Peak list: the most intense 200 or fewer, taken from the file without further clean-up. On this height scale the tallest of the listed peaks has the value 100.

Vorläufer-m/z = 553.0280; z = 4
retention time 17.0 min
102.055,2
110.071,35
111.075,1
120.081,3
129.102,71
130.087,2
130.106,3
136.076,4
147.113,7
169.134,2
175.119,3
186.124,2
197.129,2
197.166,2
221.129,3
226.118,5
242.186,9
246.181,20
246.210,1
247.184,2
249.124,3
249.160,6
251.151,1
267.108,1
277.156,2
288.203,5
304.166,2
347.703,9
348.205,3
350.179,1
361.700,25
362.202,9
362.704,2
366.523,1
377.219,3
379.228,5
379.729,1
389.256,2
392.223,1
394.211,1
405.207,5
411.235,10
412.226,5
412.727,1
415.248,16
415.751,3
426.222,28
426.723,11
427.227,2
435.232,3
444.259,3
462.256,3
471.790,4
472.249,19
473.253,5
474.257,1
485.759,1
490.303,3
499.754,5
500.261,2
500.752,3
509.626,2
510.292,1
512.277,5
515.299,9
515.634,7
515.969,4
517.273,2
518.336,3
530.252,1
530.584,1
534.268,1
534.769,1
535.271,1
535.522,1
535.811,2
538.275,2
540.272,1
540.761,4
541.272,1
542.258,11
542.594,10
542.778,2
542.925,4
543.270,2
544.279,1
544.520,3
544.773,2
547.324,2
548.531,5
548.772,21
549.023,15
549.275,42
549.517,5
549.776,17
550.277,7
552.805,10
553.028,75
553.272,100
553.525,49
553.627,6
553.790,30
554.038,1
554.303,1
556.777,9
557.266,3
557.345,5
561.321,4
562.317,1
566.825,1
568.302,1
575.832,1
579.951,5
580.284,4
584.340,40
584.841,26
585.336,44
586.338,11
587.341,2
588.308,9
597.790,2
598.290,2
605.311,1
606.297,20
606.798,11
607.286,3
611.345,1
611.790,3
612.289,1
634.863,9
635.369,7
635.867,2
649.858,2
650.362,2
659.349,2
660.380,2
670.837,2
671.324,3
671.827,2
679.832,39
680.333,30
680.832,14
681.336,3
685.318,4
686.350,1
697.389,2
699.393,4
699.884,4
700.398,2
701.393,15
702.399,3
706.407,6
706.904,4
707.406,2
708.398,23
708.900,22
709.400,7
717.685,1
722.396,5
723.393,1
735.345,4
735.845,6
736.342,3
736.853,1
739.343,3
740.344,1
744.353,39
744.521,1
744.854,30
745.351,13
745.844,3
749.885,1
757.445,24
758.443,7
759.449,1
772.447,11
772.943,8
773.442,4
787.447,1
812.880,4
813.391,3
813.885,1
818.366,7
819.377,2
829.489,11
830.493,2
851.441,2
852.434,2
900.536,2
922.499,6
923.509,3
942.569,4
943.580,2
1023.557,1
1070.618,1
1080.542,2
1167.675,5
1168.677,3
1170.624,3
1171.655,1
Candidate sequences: {"RVSELHEFNPMLGHRGC(+71.04)R": "35%"}
Precursor neutral mass: 2208.083 Da
Ions assigned: 102.055 = imm(E); 110.071 = imm(H); 111.075 = imm(H) isotope; 120.081 = b2-NH3^2; 175.119 = y1; 251.151 = internal-LH; 267.108 = internal-HE; 350.179 = y5^2; 361.700 = b6^2; 362.202 = b6^2 isotope; 362.704 = b6^2 2nd isotope; 366.523 = y9^3; 426.222 = b7^2; 426.723 = b7^2 isotope; 427.227 = b7^2 2nd isotope; 435.232 = y7^2; 444.259 = a4; 472.249 = b4; 473.253 = b4 isotope; 474.257 = b4 2nd isotope; 499.754 = b8^2; 540.761 = y9-NH3^2; 542.258 = y13^3; 542.594 = y13^3 isotope; 542.925 = y13^3 2nd isotope; 544.279 = y4-H2O; 548.772 = p-NH3^4; 549.023 = p-NH3^4 isotope; 549.275 = y9^2; 549.776 = y9^2 isotope; 550.277 = y9^2 2nd isotope; 553.028 = p^4; 556.777 = b9^2; 579.951 = y14^3; 580.284 = y14^3 isotope; 585.336 = b5; 586.338 = b5 isotope; 587.341 = b5 2nd isotope; 597.790 = y10-NH3^2; 598.290 = y10-NH3^2 isotope; 606.297 = y10^2; 606.798 = y10^2 isotope; 671.324 = y11-NH3^2; 671.827 = y11-NH3^2 isotope; 679.832 = y11^2; 680.333 = y11^2 isotope; 680.832 = y11^2 2nd isotope; 681.336 = y11^2 3rd isotope; 722.396 = b6; 735.345 = y12-H2O^2; 735.845 = y12-NH3^2; 736.342 = y12-NH3^2 isotope; 739.343 = y6-NH3; 740.344 = y6-NH3 isotope; 744.353 = y12^2; 744.854 = y12^2 isotope; 745.351 = y12^2 2nd isotope; 812.880 = y13^2; 851.441 = b7

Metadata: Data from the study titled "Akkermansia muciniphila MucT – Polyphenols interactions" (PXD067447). The biological material was derived from Akkermansia muciniphila ATCC BAA-835. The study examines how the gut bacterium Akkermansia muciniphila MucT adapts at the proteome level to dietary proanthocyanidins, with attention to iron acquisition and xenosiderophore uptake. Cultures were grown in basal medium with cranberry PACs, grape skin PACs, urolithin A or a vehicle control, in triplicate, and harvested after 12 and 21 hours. Sample conditions: strain: MucT (ATCC BAA-835); material: cells; medium: basal medium; treatment: vehicle control; time: 21 h. Protease for the digest: trypsin. Fragment spectra were generated by HCD and measured on Orbitrap Exploris 480.